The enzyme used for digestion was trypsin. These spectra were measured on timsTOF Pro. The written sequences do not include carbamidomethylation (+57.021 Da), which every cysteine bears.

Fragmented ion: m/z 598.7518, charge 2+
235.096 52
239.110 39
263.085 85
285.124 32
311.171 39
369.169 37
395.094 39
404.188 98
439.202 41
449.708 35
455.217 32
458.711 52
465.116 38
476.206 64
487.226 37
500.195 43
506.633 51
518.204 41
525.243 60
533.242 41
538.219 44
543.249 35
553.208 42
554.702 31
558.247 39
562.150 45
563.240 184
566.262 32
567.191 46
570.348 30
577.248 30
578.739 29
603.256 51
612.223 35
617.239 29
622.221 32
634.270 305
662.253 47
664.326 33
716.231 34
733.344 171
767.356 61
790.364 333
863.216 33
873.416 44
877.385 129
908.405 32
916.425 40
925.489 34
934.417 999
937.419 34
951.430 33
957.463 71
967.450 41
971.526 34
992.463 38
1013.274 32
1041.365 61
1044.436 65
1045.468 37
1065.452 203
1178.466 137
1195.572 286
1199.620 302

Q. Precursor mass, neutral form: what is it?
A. Result 1195.489 Da; calc: (m/z − 1.00728) × 2.

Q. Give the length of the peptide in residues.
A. Residue count: 12.

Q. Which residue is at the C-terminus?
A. R, that is, arginine.

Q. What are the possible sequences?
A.
  MMGSGVASGEDR (prob. 99%)

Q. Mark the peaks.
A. [(235.096, "a2"), (263.085, "b2"), (439.202, "y9^2"), (458.711, "y10-18^2"), (476.206, "y4"), (533.242, "y11^2"), (563.240, "b6"), (617.239, "y6-17"), (634.270, "b7"), (733.344, "y7"), (790.364, "y8"), (877.385, "y9"), (916.425, "y10-18"), (934.417, "y10"), (1065.452, "y11")]

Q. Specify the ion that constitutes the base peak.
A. The identity of the m/z 934.417 peak is y10: the last 10 residues (GSGVASGEDR), charge 1+.

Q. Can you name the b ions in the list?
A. b2, b6 and b7.

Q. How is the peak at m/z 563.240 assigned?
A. That peak, m/z 563.240, is b6: the first 6 residues (MMGSGV), charge 1+.

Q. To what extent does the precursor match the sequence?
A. From the calculated m/z, 598.7554, an error of -5.9 ppm follows.